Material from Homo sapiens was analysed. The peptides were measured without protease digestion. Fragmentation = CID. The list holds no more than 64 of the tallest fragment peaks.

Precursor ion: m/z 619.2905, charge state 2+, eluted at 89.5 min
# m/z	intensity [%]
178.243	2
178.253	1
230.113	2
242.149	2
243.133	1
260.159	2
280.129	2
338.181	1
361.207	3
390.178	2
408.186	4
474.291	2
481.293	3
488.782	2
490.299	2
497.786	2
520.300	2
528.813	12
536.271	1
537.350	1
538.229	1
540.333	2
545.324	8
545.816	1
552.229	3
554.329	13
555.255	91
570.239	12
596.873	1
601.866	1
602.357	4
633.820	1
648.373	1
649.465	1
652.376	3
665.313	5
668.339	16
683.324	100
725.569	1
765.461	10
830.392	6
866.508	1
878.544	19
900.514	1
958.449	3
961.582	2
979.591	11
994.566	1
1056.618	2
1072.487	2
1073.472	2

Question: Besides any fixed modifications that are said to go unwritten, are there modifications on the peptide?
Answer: Nope.

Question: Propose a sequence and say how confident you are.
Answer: EEPDVIFQNF (prob. 0.99)

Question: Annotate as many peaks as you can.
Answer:
280.129: y2
390.178: y3-H2O
408.186: y3
538.229: y4-NH3
552.229: b5-H2O
555.255: y4
570.239: b5
665.313: b6-H2O
668.339: y5
683.324: b6
830.392: b7
958.449: b8
1072.487: b9
Likely interfering peptide: LPRVADILTQL [z=2] - y2 260.159, y3 361.207, y4 474.291, b5 537.350, b6 652.376, b7 765.461, b8 878.544, b9 979.591